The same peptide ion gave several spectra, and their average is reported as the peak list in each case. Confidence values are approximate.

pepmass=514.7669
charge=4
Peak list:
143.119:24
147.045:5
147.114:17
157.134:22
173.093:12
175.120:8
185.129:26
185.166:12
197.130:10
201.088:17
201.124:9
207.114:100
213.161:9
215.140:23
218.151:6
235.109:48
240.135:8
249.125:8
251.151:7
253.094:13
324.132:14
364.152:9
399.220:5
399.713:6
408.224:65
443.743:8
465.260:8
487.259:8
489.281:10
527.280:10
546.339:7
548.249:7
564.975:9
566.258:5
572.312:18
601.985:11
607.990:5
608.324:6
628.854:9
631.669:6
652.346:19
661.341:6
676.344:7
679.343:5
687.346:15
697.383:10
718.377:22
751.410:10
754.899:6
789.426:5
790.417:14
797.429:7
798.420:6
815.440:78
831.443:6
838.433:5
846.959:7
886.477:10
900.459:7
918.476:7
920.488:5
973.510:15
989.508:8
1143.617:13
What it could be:
1. YAEIADHLGLSAPGDRTAAK: high, 99%
Modified residues: none
Molecular formula: C89H142N26O30
Calculated mass: 2055.0385 Da
Intensity explained: 71%
Cleavages seen: 15 of 19
From protein: Bifunctional aldehyde-alcohol dehydrogenase AdhE (adhE, P0A9Q7)
Residues the ladder does not order: G9-L10, G14-D15, R16-A18
Peaks accounted for: {"y1": 147.114, "internal IA-CO": 157.134, "internal TA": 173.093, "internal IA": 185.129, "internal AE": 201.088, "y2-NH3": 201.124, "a2": 207.114, "y2": 218.151, "b2": 235.109, "y7^3": 240.135, "internal HL": 251.151, "internal DH": 253.094, "internal ADH": 324.132, "b3": 364.152, "y8-H2O^2": 399.220, "y8-NH3^2": 399.713, "y8^2": 408.224, "y9^2": 443.743, "y14^3": 465.260, "y10^2": 487.259, "y16^3": 527.280, "y5": 546.339, "y17^3": 564.975, "y12^2": 572.312, "y18^3": 607.990, "y18^3 13C": 608.324, "y13^2": 628.854, "y19^3": 631.669, "y14^2": 697.383, "y15^2": 754.899, "y16^2": 790.417, "y8-H2O": 797.429, "y8-NH3": 798.420, "y8": 815.440, "y17^2": 846.959, "y9": 886.477, "y10": 973.510, "y12": 1143.617}

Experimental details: organism=Escherichia coli. Precursor fragmentation: HCD.